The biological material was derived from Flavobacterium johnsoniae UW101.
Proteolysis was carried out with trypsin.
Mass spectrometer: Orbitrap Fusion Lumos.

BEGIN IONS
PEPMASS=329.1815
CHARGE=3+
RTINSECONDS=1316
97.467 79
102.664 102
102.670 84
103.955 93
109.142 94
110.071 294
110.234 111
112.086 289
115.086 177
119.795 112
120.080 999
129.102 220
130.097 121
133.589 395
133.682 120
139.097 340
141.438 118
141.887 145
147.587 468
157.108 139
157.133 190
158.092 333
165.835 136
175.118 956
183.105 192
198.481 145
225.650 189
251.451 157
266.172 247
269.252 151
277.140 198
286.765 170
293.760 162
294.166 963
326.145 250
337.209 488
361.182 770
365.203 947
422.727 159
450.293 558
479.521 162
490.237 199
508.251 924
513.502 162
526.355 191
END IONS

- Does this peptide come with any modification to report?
  The answer is no.

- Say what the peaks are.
  175.118 y1 +R, 361.182 y3 +GE, 508.251 y4 +F, 294.166 b2 +RH, 147.587 b2^2, 365.203 b3 +A, 183.105 b3^2, 157.108 y1-18, 158.092 y1-17, 490.237 y4-18, 277.140 b2-17, 266.172 a2, 337.209 a3, 110.071 imm(H), 112.086 imm(R-17), 120.080 imm(F)

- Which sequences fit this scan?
  RHALFGER
Confidence: 0.99